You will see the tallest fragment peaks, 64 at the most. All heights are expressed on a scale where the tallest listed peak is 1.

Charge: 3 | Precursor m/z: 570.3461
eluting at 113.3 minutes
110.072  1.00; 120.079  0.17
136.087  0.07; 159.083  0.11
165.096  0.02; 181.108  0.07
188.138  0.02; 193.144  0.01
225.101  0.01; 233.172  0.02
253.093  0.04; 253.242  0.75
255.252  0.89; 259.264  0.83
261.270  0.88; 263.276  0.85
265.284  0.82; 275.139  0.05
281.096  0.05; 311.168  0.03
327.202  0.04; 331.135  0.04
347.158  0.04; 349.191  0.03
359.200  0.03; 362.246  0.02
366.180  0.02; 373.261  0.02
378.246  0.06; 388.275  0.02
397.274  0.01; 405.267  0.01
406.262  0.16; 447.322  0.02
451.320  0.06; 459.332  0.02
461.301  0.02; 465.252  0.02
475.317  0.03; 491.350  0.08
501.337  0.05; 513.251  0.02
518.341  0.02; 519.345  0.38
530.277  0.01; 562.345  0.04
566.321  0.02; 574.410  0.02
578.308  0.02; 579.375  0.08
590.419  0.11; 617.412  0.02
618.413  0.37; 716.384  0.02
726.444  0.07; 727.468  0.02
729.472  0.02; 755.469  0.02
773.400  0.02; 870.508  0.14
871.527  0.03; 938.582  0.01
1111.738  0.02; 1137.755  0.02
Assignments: 451.32 -> y1; 579.38 -> y2; 726.44 -> y3; 406.26 -> b1; 519.35 -> b2; 618.41 -> b3; 755.47 -> b4; 378.25 -> b4 2+; 870.51 -> b5; 562.35 -> y2-NH3; 501.34 -> b2-H2O; 491.35 -> a2; 590.42 -> a3; 110.07 -> imm H; 120.08 -> imm F
Proposed peptide: [+304.2071]-TLVHDLFQK[+304.2071]
Estimated confidence: 99%
Formula: C67[13C]14H131N15[15N]4O20 | Matched intensity: 31% | Bond coverage: 8 of 8 | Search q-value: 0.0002 | Source protein: Structural maintenance of chromosomes protein (Smc4, A0A8C2MZE3) | Location: 572-580 | Precursor neutral mass: 1708.016 Da

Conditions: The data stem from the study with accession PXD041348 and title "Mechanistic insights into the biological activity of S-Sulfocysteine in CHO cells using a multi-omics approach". Species of origin: Cricetulus griseus. Protein cleavage by trypsin. For these measurements the instrument was timsTOF Pro.